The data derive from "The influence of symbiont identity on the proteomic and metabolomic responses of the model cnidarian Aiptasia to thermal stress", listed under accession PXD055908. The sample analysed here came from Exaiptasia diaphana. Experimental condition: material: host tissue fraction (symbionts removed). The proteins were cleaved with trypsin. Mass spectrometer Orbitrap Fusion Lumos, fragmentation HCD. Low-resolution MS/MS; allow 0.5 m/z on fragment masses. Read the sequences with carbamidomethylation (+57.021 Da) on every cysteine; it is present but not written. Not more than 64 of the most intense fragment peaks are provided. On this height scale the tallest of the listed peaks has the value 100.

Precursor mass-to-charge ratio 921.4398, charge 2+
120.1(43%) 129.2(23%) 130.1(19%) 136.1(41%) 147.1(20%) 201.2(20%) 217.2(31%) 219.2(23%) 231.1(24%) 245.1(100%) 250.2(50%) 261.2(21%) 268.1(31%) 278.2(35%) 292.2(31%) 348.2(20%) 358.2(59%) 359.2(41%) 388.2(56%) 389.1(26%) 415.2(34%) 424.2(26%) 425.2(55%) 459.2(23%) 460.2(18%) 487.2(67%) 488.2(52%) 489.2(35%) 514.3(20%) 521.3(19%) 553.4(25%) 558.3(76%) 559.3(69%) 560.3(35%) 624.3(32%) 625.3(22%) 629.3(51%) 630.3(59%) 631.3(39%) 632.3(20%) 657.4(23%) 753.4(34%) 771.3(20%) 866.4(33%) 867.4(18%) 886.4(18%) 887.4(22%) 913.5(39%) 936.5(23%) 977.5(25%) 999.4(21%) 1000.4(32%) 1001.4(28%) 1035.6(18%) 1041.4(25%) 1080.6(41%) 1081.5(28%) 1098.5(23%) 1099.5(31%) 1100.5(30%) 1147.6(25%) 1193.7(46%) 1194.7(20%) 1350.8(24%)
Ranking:
1) DEIYQIDVLEAEYNK (99%)
PTMs: none
Error: -4.4 ppm
Cleavages seen: 12 of 14
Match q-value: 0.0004
Protein: Uncharacterized protein (A0A913XSN7)
Taxon: Exaiptasia diaphana
Fragment matches: 129.2 = y1-H2O; 136.1 = imm(Y); 147.1 = y1; 217.2 = a2; 245.1 = b2; 261.2 = y2; 358.2 = b3; 424.2 = y3; 521.3 = b4; 553.4 = y4; 624.3 = y5; 753.4 = y6; 866.4 = y7; 867.4 = y7 M+1; 1080.6 = y9; 1081.5 = y9 M+1; 1193.7 = y10; 1194.7 = y10 M+1